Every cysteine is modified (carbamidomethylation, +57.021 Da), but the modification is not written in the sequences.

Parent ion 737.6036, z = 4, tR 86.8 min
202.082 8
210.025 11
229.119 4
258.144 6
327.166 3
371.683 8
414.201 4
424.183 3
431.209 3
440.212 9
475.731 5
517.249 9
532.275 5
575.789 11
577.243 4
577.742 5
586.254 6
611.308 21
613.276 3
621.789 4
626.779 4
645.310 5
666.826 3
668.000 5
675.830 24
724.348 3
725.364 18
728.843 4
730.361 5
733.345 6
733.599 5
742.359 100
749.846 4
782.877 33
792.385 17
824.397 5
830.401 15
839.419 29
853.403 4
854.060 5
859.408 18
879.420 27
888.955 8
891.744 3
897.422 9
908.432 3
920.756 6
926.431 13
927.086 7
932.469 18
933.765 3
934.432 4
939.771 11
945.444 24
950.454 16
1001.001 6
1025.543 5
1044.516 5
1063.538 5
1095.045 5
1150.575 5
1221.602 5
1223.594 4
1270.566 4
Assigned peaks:
517.249	y_6
645.310	y_7
742.359	y_8
371.683	y_8++
879.420	y_9
440.212	y_9++
950.454	y_10
475.731	y_10++
1063.538	y_11
532.275	y_11++
1150.575	y_12
575.789	y_12++
1221.602	y_13
611.308	y_13++
675.830	y_14++
725.364	y_15++
782.877	y_16++
839.419	y_17++
888.955	y_18++
932.469	y_19++
1001.001	y_20++
1044.516	y_21++
1095.045	y_22++
730.361	y_22+++
792.385	y_24+++
830.401	y_25+++
859.408	y_26+++
897.422	y_27+++
926.431	y_28+++
945.444	y_29+++
258.144	b_3
586.254	b_12++
1270.566	b_13
749.846	b_15++
666.826	y_14-H2O++
577.243	b_12-H2O++
577.742	b_12-NH3++
626.779	b_13-H2O++
733.345	prec-NH3++++
202.082	internal-SN
229.119	internal-ID
733.599	prec-NH3++++ 13C
Peptide matches:
1) LGSNSNGETSHSVIDVEASLAHPQGGGGNR (confidence 99%)
Modifications: none
Explained intensity: 84%
Cleavages seen: 23 of 29
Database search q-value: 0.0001
Stretches of unproven order: G7-E8, G25-R30

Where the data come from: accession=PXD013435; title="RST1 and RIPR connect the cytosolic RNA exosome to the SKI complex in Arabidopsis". Organism(s): Arabidopsis thaliana. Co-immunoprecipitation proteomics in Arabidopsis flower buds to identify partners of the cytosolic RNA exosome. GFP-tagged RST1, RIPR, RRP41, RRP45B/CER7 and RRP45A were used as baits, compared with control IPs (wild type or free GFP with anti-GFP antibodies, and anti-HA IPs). Sample details: strain: Col-0; material: flower buds. Enzymatic digestion was performed using trypsin. The instrument was Q Exactive.